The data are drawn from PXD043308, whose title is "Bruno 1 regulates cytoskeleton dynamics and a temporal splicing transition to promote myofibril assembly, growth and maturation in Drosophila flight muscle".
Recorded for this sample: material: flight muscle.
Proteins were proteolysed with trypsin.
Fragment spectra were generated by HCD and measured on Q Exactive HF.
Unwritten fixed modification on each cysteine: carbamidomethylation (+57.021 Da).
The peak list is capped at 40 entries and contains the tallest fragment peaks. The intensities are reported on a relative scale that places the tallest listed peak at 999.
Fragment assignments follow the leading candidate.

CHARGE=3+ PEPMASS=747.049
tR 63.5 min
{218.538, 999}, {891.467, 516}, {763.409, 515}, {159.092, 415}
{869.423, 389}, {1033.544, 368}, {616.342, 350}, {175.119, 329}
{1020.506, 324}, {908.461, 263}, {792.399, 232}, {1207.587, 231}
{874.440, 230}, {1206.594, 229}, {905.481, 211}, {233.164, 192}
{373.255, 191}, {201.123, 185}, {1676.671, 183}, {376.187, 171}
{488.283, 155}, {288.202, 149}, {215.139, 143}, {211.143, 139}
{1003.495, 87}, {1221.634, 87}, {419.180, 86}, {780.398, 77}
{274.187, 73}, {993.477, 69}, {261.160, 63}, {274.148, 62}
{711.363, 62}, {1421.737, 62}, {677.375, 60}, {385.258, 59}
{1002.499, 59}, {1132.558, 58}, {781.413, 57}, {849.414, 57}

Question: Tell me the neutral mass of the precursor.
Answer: Evaluating 3 × (m/z − 1.00728) gives 2238.125 Da.

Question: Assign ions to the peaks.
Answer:
mz,ion
175.119,y1
274.187,y2
373.255,y3
488.283,y4
616.342,y5
763.409,y6
891.467,y7
1020.506,y8
1206.594,y9
677.375,b6
792.399,b7
905.481,b8
1033.544,b9
874.440,y7-NH3
1002.499,y8-H2O
1003.495,y8-NH3
159.092,W immonium
1207.587,y9 iso1

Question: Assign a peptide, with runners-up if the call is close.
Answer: LAQQHVDLQWEQFQDVVR (prob. 0.99)

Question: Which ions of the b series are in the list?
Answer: b6, b7, b8 and b9.

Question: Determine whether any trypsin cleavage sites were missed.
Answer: No missed cleavages.

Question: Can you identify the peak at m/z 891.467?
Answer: The peak at m/z 891.467 is y7: the last 7 residues (QFQDVVR), charge 1+.

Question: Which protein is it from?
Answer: Nuclear pore complex protein Nup214 (Nup214, Q9W1X4), residues 731 to 748.